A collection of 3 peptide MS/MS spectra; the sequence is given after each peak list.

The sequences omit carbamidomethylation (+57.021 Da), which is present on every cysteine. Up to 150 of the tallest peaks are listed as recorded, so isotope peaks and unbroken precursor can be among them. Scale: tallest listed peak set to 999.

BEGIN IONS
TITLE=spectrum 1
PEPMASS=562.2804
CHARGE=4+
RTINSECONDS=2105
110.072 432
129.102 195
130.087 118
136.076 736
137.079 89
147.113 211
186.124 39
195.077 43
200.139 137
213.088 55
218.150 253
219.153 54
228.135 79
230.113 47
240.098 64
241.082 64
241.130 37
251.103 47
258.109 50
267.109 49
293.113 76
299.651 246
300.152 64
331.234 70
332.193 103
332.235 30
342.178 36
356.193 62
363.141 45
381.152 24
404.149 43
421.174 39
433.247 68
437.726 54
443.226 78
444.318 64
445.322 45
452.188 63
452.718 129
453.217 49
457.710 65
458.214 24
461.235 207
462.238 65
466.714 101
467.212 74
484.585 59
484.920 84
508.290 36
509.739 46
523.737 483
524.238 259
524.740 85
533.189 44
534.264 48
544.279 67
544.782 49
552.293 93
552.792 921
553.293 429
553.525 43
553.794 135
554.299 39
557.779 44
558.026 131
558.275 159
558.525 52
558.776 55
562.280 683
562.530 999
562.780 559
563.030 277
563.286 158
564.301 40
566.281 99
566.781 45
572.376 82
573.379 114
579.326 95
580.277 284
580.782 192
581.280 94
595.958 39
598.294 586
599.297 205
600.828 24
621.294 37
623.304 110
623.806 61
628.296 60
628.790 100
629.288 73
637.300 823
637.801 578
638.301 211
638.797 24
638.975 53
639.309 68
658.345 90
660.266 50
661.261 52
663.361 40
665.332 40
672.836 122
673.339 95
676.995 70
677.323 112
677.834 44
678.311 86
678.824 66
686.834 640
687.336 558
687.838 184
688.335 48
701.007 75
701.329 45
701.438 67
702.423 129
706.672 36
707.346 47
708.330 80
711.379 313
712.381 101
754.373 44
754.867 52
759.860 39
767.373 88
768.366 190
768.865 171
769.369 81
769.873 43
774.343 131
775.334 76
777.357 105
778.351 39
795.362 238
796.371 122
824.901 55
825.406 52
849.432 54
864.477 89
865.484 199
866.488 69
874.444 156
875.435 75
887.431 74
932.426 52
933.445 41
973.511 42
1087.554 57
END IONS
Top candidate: TREFSSSHNINVYIHENAK
ID confidence: 99%
Lower-ranked matches: n/a
Explained peaks: 110.072 [H immonium], 129.102 [y1-H2O], 130.087 [y1-NH3], 136.076 [Y immonium], 137.079 [Y immonium iso1], 147.113 [y1], 200.139 [y2-H2O], 218.150 [y2], 219.153 [y2 iso1], 228.135 [NI internal], 241.130 [b2-NH3], 267.109 [HE internal], 299.651 [y5 2+], 300.152 [y5 2+ iso1], 332.193 [y3], 342.178 [NIN internal], 356.193 [y6 2+], 363.141 [HEN-H2O internal], 381.152 [HEN internal], 437.726 [y7 2+], 443.226 [y4-H2O], 452.188 [HENA internal], 457.710 [b8-H2O 2+], 458.214 [b8-H2O 2+ iso1], 461.235 [y4], 462.238 [y4 iso1], 466.714 [b8 2+], 467.212 [b8 2+ iso1], 484.585 [y12 3+], 484.920 [y12 3+ iso1], 523.737 [b9 2+], 524.238 [b9 2+ iso1], 524.740 [b9 2+ iso2], 534.264 [b4], 544.279 [y9 2+], 544.782 [y9 2+ iso1], 557.779 [prec-H2O 4+], 558.026 [prec-NH3 4+], 558.275 [prec-NH3 4+ iso1], 558.525 [prec-NH3 4+ iso2], 558.776 [prec-NH3 4+ iso3], 562.280 [prec 4+], 562.530 [prec 4+ iso1], 562.780 [prec 4+ iso2], 563.030 [prec 4+ iso3], 580.277 [b10 2+], 580.782 [b10 2+ iso1], 581.280 [b10 2+ iso2], 595.958 [b15 3+], 598.294 [y5], 599.297 [y5 iso1], 600.828 [y10 2+], 621.294 [b5], 628.296 [b11-H2O 2+], 628.790 [b11-NH3 2+], 629.288 [b11-NH3 2+ iso1], 637.300 [b11 2+], 637.801 [b11 2+ iso1], 638.301 [b11 2+ iso2], 638.797 [b11 2+ iso3], 638.975 [b16 3+], 639.309 [b16 3+ iso1], 676.995 [b17 3+], 677.323 [b17 3+ iso1], 677.834 [b12-H2O 2+], 686.834 [b12 2+], 687.336 [b12 2+ iso1], 687.838 [b12 2+ iso2], 688.335 [b12 2+ iso3], 708.330 [b6], 711.379 [y6], 712.381 [y6 iso1], 759.860 [b13-NH3 2+], 767.373 [a7], 768.366 [b13 2+], 768.865 [b13 2+ iso1], 769.369 [b13 2+ iso2], 769.873 [b13 2+ iso3], 777.357 [b7-H2O], 795.362 [b7], 796.371 [b7 iso1], 824.901 [b14 2+], 825.406 [b14 2+ iso1], 874.444 [y7], 932.426 [b8], 973.511 [y8], 1087.554 [y9]

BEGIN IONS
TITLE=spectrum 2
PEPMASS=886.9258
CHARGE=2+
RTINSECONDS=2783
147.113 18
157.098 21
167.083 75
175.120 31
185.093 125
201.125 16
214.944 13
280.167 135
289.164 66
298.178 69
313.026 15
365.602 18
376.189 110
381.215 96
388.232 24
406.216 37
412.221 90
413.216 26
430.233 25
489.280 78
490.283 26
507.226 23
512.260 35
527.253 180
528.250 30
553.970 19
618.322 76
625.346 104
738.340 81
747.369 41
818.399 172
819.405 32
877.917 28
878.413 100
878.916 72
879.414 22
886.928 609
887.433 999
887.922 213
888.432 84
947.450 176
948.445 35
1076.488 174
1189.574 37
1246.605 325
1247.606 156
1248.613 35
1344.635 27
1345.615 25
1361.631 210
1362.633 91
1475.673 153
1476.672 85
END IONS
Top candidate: PSLNN[Deamidated]GLEEAEETVNR
ID confidence: 99%
Lower-ranked matches: n/a
Explained peaks: 157.098 [a2], 167.083 [b2-H2O], 175.120 [y1], 185.093 [b2], 201.125 [SL internal], 280.167 [b3-H2O], 289.164 [y2], 298.178 [b3], 388.232 [y3], 412.221 [b4], 489.280 [y4], 490.283 [y4 iso1], 527.253 [b5], 618.322 [y5], 738.340 [y13 2+], 747.369 [y6], 818.399 [y7], 819.405 [y7 iso1], 877.917 [prec-H2O 2+], 878.413 [prec-NH3 2+], 878.916 [prec-NH3 2+ iso1], 879.414 [prec-NH3 2+ iso2], 886.928 [prec 2+], 887.433 [prec 2+ iso1], 947.450 [y8], 948.445 [y8 iso1], 1076.488 [y9], 1189.574 [y10], 1246.605 [y11], 1247.606 [y11 iso1], 1248.613 [y11 iso2], 1361.631 [y12], 1362.633 [y12 iso1], 1475.673 [y13], 1476.672 [y13 iso1]

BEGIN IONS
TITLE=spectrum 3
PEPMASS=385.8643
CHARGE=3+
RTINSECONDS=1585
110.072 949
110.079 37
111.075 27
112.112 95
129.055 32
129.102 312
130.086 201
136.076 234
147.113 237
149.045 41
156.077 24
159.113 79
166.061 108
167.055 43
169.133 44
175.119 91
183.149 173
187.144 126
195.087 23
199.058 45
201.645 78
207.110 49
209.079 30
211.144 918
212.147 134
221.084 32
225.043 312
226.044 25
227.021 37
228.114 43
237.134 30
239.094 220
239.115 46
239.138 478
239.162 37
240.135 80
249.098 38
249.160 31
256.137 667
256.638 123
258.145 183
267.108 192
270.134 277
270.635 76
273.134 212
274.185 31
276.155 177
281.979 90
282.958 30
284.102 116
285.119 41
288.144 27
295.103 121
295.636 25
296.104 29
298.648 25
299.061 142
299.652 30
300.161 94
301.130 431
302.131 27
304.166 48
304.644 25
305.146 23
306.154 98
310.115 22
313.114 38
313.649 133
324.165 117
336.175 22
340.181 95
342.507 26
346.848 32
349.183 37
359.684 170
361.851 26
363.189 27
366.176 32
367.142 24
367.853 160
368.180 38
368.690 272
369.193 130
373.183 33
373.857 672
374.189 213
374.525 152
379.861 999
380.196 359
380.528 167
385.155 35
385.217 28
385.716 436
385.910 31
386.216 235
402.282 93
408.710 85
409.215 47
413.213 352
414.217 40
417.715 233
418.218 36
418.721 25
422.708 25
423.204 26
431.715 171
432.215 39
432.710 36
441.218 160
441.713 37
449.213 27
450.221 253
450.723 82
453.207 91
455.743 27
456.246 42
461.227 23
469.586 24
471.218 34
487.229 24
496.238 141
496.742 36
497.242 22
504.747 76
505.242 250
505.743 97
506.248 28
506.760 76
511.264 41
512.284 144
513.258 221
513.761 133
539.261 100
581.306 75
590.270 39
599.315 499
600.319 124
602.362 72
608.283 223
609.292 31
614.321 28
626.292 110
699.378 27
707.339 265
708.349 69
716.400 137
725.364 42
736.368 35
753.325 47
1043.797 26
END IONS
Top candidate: [Acetyl]-TLYHSVHEK
ID confidence: 99%
Lower-ranked matches: n/a
Explained peaks: 110.072 [H immonium], 111.075 [H immonium iso1], 129.102 [y1-H2O], 130.086 [y1-NH3], 136.076 [Y immonium], 147.113 [y1], 207.110 [y3 2+], 237.134 [VH internal], 239.115 [HE-CO internal], 239.138 [b2-H2O], 249.098 [HE-H2O internal], 258.145 [y2-H2O], 267.108 [HE internal], 270.134 [b4-H2O 2+], 270.635 [b4-H2O 2+ iso1], 273.134 [YH-CO internal], 276.155 [y2], 300.161 [y5 2+], 301.130 [YH internal], 302.131 [YH internal iso1], 306.154 [HSV-H2O internal], 313.649 [b5-H2O 2+], 324.165 [HSV internal], 359.684 [y6-H2O 2+], 366.176 [VHE internal], 368.690 [y6 2+], 369.193 [y6 2+ iso1], 379.861 [prec-H2O 3+], 380.196 [prec-H2O 3+ iso1], 380.528 [prec-H2O 3+ iso2], 413.213 [y3], 414.217 [LYH internal], 431.715 [b7-H2O 2+], 432.215 [b7-H2O 2+ iso1], 441.218 [y7-H2O 2+], 450.221 [y7 2+], 450.723 [y7 2+ iso1], 453.207 [SVHE internal], 461.227 [HSVH internal], 487.229 [YHSV internal], 496.238 [b8-H2O 2+], 496.742 [b8-H2O 2+ iso1], 497.242 [b8-H2O 2+ iso2], 505.242 [b8 2+], 505.743 [b8 2+ iso1], 506.248 [b8 2+ iso2], 506.760 [y8 2+], 512.284 [y4], 539.261 [b4-H2O], 581.306 [y5-H2O], 599.315 [y5], 600.319 [y5 iso1], 626.292 [b5-H2O], 725.364 [b6-H2O], 736.368 [y6]

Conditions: The sample was prepared from Homo sapiens. Proteins were proteolysed with trypsin. Fragmentation used: HCD.